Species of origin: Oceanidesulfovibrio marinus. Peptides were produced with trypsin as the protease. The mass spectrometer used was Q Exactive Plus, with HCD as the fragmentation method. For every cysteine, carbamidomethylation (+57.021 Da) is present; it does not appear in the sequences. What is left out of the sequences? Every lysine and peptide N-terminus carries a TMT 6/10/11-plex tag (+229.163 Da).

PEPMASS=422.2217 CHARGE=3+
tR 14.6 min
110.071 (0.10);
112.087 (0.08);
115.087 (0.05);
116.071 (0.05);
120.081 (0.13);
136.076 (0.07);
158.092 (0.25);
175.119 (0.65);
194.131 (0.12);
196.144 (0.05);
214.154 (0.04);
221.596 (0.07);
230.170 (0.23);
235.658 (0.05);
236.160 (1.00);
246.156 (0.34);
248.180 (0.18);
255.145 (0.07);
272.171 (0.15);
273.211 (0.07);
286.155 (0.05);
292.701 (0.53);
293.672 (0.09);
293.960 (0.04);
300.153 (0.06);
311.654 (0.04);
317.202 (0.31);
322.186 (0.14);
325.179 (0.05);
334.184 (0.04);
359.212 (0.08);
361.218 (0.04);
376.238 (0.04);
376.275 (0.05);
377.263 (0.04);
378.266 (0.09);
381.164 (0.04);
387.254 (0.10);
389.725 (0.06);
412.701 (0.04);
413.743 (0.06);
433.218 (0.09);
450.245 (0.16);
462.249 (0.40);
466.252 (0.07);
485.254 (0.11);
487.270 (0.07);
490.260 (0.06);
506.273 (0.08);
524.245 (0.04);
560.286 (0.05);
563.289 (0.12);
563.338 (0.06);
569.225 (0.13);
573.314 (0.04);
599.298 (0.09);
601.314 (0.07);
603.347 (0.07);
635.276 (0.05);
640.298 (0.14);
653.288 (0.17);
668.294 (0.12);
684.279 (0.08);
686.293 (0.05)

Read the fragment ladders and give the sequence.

Precursor (3+) at m/z 422.2217: neutral mass 1263.643 Da.

Reading from the C-terminal end, the y series starts at water plus a proton (19.018):
y1 175.119: +156.101 = R
y2 272.171: +97.052 = P
y4 506.273: +234.102 = possibly A + Y, or F + S, or H + P (order not shown)
y5 563.289: +57.016 = G
Beyond the last y ion, up to the whole peptide (MH+): 701.36 = an unassigned stretch

Take a proton (1.007) as the start and read the b series from the N-terminus:
b1 359.212: +358.205 = E with the terminal +229.16
b2 487.270: +128.058 = Q
b3 601.314: +114.044 = N

Between the cleavages of b 601.314 and y 563.289, by the precursor mass: 101.05 = T

The steps fix EQNTG{234.102}PR, where a mass stands for residues that they leave open.

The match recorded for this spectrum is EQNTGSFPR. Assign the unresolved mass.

SF weighs 234.100, for the gap of 234.102.
The peptide's calculated mass is 1263.641 Da.

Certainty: 99%
Fragment annotation: R-NH3 immonium 112.09, F immonium 120.08, y1-NH3 158.09, y1 175.12, whole tag 230.17, y2-NH3 255.15, y2 272.17, b1 359.21, b2 487.27, y4 506.27, y5 563.29, a3 573.31, b3 601.31